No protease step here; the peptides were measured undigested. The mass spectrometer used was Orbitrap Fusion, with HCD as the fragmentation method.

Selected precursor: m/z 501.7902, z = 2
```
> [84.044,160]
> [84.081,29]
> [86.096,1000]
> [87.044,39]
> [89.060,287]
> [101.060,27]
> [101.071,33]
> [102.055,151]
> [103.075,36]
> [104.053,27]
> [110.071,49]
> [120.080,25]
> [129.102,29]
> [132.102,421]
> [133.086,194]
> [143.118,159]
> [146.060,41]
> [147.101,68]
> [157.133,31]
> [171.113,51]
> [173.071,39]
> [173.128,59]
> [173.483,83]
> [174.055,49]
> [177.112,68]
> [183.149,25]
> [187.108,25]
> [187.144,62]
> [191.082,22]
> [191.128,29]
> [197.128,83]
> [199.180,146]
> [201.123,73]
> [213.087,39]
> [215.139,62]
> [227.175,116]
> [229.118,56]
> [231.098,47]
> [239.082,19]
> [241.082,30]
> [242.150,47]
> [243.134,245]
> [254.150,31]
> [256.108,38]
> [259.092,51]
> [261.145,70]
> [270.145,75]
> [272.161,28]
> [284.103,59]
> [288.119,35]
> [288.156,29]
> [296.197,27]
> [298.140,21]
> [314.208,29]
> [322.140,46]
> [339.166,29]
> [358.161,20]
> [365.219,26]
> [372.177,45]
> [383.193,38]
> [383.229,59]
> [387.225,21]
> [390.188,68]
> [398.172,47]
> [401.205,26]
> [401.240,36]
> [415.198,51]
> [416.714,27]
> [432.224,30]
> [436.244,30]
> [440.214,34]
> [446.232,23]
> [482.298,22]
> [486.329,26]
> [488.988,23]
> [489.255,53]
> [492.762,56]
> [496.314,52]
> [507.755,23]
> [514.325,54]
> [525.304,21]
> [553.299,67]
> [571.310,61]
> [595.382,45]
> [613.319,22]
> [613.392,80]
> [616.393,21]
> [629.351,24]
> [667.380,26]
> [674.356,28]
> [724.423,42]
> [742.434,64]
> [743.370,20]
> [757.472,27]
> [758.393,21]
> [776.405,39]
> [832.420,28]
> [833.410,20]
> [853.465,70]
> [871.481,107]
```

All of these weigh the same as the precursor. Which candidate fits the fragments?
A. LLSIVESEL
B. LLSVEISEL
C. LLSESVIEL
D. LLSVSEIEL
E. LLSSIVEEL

Answer E: LLSSIVEEL. Match counts for b and y ions: 7 for A, 7 for B, 8 for C, 8 for D and 12 for E.

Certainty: 99%
Peaks accounted for: 132.102 is y1, 261.145 is y2, 390.188 is y3, 489.255 is y4, 776.405 is y7, 227.175 is b2, 314.208 is b3, 401.240 is b4, 514.325 is b5, 613.392 is b6, 742.434 is b7, 871.481 is b8, 243.134 is y2-H2O, 372.177 is y3-H2O, 758.393 is y7-H2O, 296.197 is b3-H2O, 383.229 is b4-H2O, 496.314 is b5-H2O, 595.382 is b6-H2O, 724.423 is b7-H2O, 853.465 is b8-H2O, 199.180 is a2, 486.329 is a5, 173.128 is internal LS-CO, 201.123 is internal LS, 229.118 is internal VE, 231.098 is internal EE-CO, 241.082 is internal EE-H2O, 259.092 is internal EE, 270.145 is internal LSS-H2O, 288.156 is internal LSS, 358.161 is internal VEE, 387.225 is internal SSIV, 84.044 is E-H2O immonium, 86.096 is L/I immonium, 102.055 is E immonium